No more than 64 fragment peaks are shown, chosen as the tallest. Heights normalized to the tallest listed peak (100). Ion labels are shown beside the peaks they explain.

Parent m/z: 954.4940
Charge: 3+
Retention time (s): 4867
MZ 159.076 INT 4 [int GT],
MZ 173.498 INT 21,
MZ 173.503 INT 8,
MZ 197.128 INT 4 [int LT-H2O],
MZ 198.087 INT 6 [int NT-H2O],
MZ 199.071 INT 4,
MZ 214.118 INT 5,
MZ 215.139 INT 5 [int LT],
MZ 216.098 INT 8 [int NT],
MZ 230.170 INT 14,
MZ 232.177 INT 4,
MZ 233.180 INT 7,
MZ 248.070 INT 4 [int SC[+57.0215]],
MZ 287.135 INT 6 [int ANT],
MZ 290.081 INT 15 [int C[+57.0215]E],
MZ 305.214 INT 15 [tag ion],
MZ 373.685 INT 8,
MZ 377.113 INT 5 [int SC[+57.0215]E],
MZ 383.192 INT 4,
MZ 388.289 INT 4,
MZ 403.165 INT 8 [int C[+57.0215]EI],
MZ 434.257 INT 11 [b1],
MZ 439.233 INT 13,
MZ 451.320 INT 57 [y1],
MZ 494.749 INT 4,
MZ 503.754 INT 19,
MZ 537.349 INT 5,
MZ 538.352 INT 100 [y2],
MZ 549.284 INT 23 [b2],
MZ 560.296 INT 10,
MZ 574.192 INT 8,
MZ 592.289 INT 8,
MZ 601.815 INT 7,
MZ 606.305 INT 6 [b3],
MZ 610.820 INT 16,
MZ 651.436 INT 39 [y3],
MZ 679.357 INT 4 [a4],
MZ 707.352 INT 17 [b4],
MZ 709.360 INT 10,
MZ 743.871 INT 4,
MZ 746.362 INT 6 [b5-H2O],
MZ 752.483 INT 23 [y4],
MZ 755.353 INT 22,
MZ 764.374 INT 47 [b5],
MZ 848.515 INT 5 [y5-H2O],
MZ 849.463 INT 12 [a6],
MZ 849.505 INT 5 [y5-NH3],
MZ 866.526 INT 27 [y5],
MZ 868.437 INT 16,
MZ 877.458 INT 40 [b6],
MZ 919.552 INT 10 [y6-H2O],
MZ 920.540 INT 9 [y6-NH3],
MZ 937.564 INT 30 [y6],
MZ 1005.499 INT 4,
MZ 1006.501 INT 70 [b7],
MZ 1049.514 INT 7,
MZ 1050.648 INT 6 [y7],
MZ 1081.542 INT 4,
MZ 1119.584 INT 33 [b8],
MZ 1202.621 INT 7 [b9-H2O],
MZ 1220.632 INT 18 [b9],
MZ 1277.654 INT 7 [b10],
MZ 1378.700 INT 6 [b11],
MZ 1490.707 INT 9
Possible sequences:
* [+304.2071]-EDGTGIELTGTGSC[+57.0215]EIANTLSK[+304.2071] - 0.99
Modifications: a TMTpro tag on the N-terminus, carbamidomethylation on C14 and a TMTpro tag on K22; Theoretical neutral mass: 2860.4621 Da; Share of listed intensity explained: 74%; Cleavages seen: 18 of 21; Order taken from the database: G12-E15

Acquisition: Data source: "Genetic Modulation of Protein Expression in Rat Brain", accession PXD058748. Taxon: Rattus norvegicus. The sample: material: whole brain. Peptides were generated by digestion with trypsin. The measurements used Orbitrap Fusion as the mass spectrometer and HCD for fragmentation.